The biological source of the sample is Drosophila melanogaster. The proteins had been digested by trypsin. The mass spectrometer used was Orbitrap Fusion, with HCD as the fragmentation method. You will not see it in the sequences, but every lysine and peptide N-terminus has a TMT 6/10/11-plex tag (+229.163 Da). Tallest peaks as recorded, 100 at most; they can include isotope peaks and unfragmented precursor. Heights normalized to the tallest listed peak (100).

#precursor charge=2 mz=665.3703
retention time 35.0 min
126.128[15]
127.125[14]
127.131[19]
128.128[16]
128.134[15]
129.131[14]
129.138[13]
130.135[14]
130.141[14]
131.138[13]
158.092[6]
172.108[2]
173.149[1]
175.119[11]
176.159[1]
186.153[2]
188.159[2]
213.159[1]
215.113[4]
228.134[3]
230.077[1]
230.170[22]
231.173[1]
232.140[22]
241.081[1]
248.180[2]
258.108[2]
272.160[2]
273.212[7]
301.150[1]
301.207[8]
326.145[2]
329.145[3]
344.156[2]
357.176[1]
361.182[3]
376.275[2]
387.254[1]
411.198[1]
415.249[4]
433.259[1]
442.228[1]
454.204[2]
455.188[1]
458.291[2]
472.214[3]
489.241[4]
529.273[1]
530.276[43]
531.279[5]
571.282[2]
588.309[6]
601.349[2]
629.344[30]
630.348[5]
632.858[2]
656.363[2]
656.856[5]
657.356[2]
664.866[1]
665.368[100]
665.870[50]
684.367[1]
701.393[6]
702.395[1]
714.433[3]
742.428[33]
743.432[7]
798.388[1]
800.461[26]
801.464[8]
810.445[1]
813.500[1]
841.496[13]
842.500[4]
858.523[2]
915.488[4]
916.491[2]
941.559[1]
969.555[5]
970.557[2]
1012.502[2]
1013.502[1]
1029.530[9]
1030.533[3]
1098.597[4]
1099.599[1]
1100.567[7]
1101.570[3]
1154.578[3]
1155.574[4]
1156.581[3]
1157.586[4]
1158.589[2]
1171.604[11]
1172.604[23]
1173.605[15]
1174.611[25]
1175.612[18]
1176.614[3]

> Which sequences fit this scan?
ANDVIVQEGR [confident]

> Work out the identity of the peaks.
- prec++, 665.368
- prec++ 13C, 665.870
- b_3, 530.276
- b_5, 742.428
- b_4, 629.344
- y_7, 800.461
- y_2, 232.140
- whole tag, 230.170
- tag reporter, 127.131
- tag reporter, 128.128
- tag reporter, 126.128
- tag reporter, 128.134
- tag reporter, 127.125
- tag reporter, 130.135
- tag reporter, 130.141
- tag reporter, 129.131
- tag reporter, 129.138
- tag reporter, 131.138
- b_6, 841.496
- y_1, 175.119
- y_9, 1029.530
- y_7 13C, 801.464
- b_1, 301.207
- a_1, 273.212
- b_5 13C, 743.432
- y_5, 588.309
- y_6, 701.393
- y_1-NH3, 158.092
- b_7, 969.555
- prec-NH3++, 656.856
- b_4 13C, 630.348
- b_3 13C, 531.279
- y_8, 915.488
- b_8, 1098.597
- y_4, 489.241
- b_2, 415.249
- b_6 13C, 842.500
- y_2-NH3, 215.113
- y_9 13C, 1030.533
- a_5, 714.433
- internal VQ, 228.134
- internal NDV, 329.145
- y_3, 361.182
- y_4-NH3, 472.214
- internal QE, 258.108
- prec-H2O++, 656.363
- prec-NH3++ 13C, 657.356
- y_3-NH3, 344.156
- y_9-NH3, 1012.502
- b_7 13C, 970.557
- y_5-NH3, 571.282
- y_8 13C, 916.491
- a_4, 601.349
- internal NDVI, 442.228
- a_2, 387.254
- whole tag 13C, 231.173
- a_6, 813.500
- internal ND, 230.077
- internal VI, 213.159
- y_6 13C, 702.395
- b_8 13C, 1099.599
- y_9-NH3 13C, 1013.502
- y_6-NH3, 684.367
- a_7, 941.559
- internal VQE, 357.176

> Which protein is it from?
Protein retinal degeneration B (rdgB, P43125), residues 958 to 967.